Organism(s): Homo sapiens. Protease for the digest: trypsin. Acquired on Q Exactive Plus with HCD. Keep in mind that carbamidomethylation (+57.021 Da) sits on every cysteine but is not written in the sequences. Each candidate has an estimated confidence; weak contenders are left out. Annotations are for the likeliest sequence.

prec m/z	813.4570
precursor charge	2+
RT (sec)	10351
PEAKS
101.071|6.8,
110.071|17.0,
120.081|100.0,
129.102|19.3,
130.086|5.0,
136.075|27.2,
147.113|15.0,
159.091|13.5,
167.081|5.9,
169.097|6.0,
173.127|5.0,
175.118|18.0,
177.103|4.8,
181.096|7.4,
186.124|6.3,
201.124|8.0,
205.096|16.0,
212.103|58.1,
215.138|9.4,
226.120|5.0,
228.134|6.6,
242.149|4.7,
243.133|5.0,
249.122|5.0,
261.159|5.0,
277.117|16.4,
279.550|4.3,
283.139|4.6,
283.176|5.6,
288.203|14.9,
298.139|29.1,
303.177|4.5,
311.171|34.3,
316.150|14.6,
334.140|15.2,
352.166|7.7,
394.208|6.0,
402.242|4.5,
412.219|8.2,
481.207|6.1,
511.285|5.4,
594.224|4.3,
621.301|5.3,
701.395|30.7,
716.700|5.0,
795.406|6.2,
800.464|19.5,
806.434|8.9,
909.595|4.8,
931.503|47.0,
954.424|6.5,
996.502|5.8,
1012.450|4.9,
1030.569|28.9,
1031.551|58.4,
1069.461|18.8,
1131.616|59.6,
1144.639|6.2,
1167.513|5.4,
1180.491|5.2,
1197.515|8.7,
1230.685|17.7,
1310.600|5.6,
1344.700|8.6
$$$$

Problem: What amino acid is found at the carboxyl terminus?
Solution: R, that is, arginine.

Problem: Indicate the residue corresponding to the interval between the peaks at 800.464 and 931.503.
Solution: The match is methionine (M): gap 131.039, residue mass 131.040.

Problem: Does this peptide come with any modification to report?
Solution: No, none.

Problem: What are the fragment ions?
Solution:
175.118 → y1
228.134 → internal VGA
283.139 → internal APN
303.177 → y3
311.171 → internal PNV
402.242 → y4
412.219 → internal PNVT
511.285 → internal PNVTV
701.395 → y7
800.464 → y8
931.503 → y9
1030.569 → y10
1131.616 → y11
1230.685 → y12

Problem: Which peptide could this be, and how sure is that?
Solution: IAPNVTVMVGELVGAR - secure

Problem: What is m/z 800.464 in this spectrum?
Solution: Peak at m/z 800.464, assigned y8: the last 8 residues (VGELVGAR), charge 1+.